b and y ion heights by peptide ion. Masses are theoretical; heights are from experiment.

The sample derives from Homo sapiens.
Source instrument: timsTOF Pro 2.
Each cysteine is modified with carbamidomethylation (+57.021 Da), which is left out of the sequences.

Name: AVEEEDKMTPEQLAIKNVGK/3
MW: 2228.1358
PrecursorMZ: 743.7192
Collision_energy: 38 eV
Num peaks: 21
300.155 57 b3
545.341 5 y5
598.854 49 y11^2
658.425 30 y6
673.268 26 b6
694.306 26 b12^2
714.898 32 y13^2
729.462 19 y7
801.362 9 b7
842.546 42 y8
900.980 100 y16^2
965.501 44 y17^2
970.604 44 y9
1013.512 44 b18^2
1030.022 33 y18^2
1033.451 30 b9
1196.700 24 y11
1259.546 6 b11
1297.747 33 y12
1387.605 6 b12
1428.788 29 y13

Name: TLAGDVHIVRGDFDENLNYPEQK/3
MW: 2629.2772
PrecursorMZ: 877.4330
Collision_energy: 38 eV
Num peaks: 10
501.267 55 y4
694.352 17 b7
778.373 50 y6
807.436 45 b8
912.432 71 y15^2
1087.037 67 y18^2
1114.043 66 b20^2
1134.543 60 y9
1173.062 100 y20^2
1208.580 34 y21^2

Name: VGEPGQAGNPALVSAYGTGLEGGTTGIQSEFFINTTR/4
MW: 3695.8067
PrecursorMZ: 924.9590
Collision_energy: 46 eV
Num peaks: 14
491.257 75 y4
568.273 100 b6
751.410 49 y6
810.374 71 b9
864.931 36 y16^2
898.478 38 y7
978.464 39 b11
1091.548 32 b12
1114.553 29 y9
1190.616 41 b13
1242.611 26 y10
1277.648 18 b14
1355.695 41 y11
1395.701 24 y27^2

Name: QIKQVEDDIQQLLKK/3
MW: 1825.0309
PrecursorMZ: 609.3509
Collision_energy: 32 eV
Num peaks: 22
370.245 81 b3
379.250 88 y6^2
388.292 71 y3
435.792 96 y7^2
493.306 47 y8^2
501.376 58 y4
597.372 53 b5
599.309 100 b10^2
629.434 88 y5
663.338 87 b11^2
719.880 47 b12^2
726.414 23 b6
728.904 51 y12^2
757.493 60 y6
792.951 68 y13^2
841.441 19 b7
849.493 58 y14^2
870.577 58 y7
956.468 97 b8
985.604 49 y8
1100.631 42 y9
1229.674 42 y10

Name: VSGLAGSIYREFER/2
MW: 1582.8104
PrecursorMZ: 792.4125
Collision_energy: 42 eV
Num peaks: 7
580.273 100 y4
685.388 99 b8
1004.552 76 b10
1012.521 58 y7
1133.595 13 b11
1227.612 33 y10
1409.706 87 b13

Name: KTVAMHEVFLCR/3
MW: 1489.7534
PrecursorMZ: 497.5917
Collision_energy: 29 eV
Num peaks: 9
480.740 100 y7^2
546.260 85 y8^2
595.302 38 y4
658.828 60 b11^2
681.836 61 y11^2
694.370 46 y5
823.413 7 y6
960.472 42 y7
1162.550 56 y9

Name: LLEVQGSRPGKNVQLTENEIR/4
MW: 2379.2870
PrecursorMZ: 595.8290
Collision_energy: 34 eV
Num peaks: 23
227.175 55 b2
288.203 36 y2
417.246 100 y3
531.289 56 y4
583.338 60 b11^2
660.331 40 y5
672.367 50 y11^2
689.894 39 b13^2
700.878 38 y12^2
749.405 34 y13^2
761.379 49 y6
810.465 25 b15^2
874.463 67 y7
899.482 53 y16^2
925.510 48 b17^2
963.511 48 y17^2
982.532 15 b18^2
1002.521 42 y8
1013.045 37 y18^2
1037.574 15 b10
1077.567 58 y19^2
1101.590 32 y9
1215.633 31 y10

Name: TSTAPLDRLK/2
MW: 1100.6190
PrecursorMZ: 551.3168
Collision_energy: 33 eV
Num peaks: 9
361.172 30 b4
416.298 35 y3
531.325 40 y4
644.409 13 y5
741.462 100 y6
812.499 40 y7
842.437 27 b8
913.547 30 y8
955.521 30 b9

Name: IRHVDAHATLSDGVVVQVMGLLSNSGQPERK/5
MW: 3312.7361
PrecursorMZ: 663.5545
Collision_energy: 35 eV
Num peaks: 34
415.225 75 b7^2
501.267 64 b9^2
501.752 43 y9^2
506.320 16 b4
529.309 31 y4
557.809 43 b10^2
558.294 64 y10^2
601.325 60 b11^2
614.836 45 y11^2
621.347 34 b5
643.347 64 y12^2
658.839 48 b12^2
687.350 96 b13^2
708.867 64 y13^2
714.389 62 y6
736.884 92 b14^2
758.401 34 y14^2
786.418 100 b15^2
801.421 36 y7
822.430 39 y15^2
829.443 45 b7
835.952 52 b16^2
871.965 78 y16^2
899.982 71 b17^2
900.480 49 b8
915.464 50 y8
1001.528 18 b9
1002.496 30 y9
1100.573 17 y21^2
1114.612 47 b10
1115.580 47 y10
1228.664 35 y11
1373.692 25 b13
1416.726 30 y13

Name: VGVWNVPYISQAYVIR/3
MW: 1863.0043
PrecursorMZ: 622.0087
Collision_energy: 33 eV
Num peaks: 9
288.203 100 y2
550.335 51 y4
621.372 57 y5
655.356 47 b6
749.430 79 y6
752.409 17 b7
836.462 55 y7
915.472 49 b8
949.547 57 y8

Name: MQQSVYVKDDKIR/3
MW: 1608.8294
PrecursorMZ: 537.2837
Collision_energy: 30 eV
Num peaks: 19
260.106 45 b2
387.727 68 y6^2
388.165 48 b3
416.298 25 y3
437.261 48 y7^2
518.793 70 y8^2
531.325 56 y4
568.327 67 y9^2
574.265 25 b5
611.843 65 y10^2
646.352 64 y5
675.872 90 y11^2
737.329 23 b6
739.902 98 y12^2
774.447 100 y6
873.515 28 y7
1036.579 30 y8
1135.647 18 y9
1222.679 10 y10

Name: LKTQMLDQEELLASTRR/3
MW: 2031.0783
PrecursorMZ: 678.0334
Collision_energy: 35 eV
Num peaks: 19
242.186 38 b2
260.154 4 y4^2
343.234 45 b3
408.756 48 y7^2
473.277 38 y8^2
590.337 43 y5
601.828 31 y10^2
602.333 36 b5
659.341 45 y11^2
703.421 22 y6
715.884 34 y12^2
781.404 29 y13^2
830.444 43 b7
845.433 42 y14^2
895.957 100 y15^2
929.491 35 b16^2
945.548 5 y8
958.503 13 b8
1216.588 36 b10

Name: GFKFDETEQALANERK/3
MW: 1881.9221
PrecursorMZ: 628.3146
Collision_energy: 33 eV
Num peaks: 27
273.653 71 y4^2
365.714 55 y6^2
413.193 73 b7^2
477.714 45 b8^2
480.261 49 b4
546.299 82 y4
577.262 75 b10^2
580.307 68 y10^2
595.287 58 b5
617.337 87 y5
644.828 62 y11^2
702.342 84 y12^2
724.330 41 b6
726.344 51 b13^2
730.421 90 y6
775.876 79 y13^2
801.458 47 y7
825.378 33 b7
839.923 45 y14^2
913.458 47 y15^2
929.516 100 y8
954.420 30 b8
1058.559 62 y9
1082.479 36 b9
1153.516 14 b10
1159.607 38 y10
1550.745 24 y13